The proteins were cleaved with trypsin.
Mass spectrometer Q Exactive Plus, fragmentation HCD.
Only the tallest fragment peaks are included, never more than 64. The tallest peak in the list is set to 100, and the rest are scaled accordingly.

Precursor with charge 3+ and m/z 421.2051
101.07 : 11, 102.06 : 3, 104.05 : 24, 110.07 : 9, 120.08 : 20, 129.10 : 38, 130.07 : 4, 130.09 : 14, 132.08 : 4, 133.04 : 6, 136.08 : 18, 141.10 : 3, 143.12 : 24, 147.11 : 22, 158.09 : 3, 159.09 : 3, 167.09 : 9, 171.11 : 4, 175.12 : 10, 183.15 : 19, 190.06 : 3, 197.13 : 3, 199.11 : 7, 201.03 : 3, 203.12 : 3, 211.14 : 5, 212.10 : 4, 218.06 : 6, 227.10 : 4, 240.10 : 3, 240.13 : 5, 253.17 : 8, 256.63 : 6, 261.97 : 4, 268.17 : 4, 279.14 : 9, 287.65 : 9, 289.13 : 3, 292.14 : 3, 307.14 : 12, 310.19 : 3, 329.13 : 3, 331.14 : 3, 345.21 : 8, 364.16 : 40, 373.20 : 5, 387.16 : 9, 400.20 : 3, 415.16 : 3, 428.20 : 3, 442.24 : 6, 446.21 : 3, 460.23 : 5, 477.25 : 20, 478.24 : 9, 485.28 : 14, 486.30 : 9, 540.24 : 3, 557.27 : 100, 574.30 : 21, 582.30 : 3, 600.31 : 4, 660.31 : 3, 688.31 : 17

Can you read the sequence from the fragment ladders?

For precursor m/z 421.2051 and charge 3+: neutral mass 1260.593 Da.

y ladder (C-terminus first), start = water + proton (19.018):
y1 147.11: +128.09 = K
y2 307.14: +160.03 = C(+57.02)
y3 364.16: +57.02 = G
y4 477.25: +113.09 = L/I
y5 574.30: +97.05 = P
Gap between the last y ion and the whole peptide (MH+): 687.30 = an unread stretch

Start at 1.007 (a proton) and follow the b series from the N-terminus:
b1 171.11: +170.10 = L/I with the terminal +57.02
b3 442.24: +271.13 = a gap that could be D + R
b4 557.27: +115.03 = D
b5 688.31: +131.04 = M

Partial sequence: [Carbamidomethyl]-L<271.13>DMPLGC[Carbamidomethyl]K. L is written for L/I.

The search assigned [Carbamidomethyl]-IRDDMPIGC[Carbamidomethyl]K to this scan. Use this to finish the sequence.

271.13 Da is RD, whose residues add up to 271.128.
Total: 1260.595 Da calculated, 1260.593 Da from the precursor.

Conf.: 85%
Peak identities: imm M at 104.05, y1-H2O at 129.10, y1-NH3 at 130.09, imm C(cam) at 133.04, a1 at 143.12, y1 at 147.11, b1 at 171.11, int(PI-CO) at 183.15, int(GC[Carbamidomethyl]-CO) at 190.06, int(PI) at 211.14, int(GC[Carbamidomethyl]) at 218.06, int(PIG) at 268.17, b4++ at 279.14, y5++ at 287.65, y2-H2O at 289.13, y2 at 307.14, b2-NH3 at 310.19, int(IGC[Carbamidomethyl]) at 331.14, y3 at 364.16, int(RDD) at 387.16, int(PIGC[Carbamidomethyl]) at 428.20, b3 at 442.24, y4 at 477.25, b4-NH3 at 540.24, b4 at 557.27, y5 at 574.30, a5 at 660.31, b5 at 688.31